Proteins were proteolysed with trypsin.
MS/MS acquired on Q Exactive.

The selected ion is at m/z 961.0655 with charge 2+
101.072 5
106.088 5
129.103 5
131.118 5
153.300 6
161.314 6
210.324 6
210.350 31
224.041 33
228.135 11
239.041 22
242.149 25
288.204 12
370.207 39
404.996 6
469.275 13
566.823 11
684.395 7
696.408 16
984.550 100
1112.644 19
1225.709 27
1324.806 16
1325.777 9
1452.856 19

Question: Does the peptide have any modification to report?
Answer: No, none to report.

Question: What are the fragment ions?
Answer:
984.550 y8
370.207 b3
1225.709 y10
242.149 b2
1112.644 y9
1452.856 y12
696.408 b6
1324.806 y11
469.275 b4
288.204 y2
228.135 QV internal
101.072 imm. Q

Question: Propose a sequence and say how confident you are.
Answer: LQQVQVLKPQLTQELR
Reliability: 99%

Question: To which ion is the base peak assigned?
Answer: m/z 984.550 is assigned as y8, that is, the last 8 residues (PQLTQELR), charge 1+.

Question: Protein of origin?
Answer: RNA polymerase sigma-54 factor (sigL, P24219), residues 5 to 20.

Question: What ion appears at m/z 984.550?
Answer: Ion: y8. m/z: 984.550. Corresponds to the last 8 residues (PQLTQELR), charge 1+.

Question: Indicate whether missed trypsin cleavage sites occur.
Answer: No.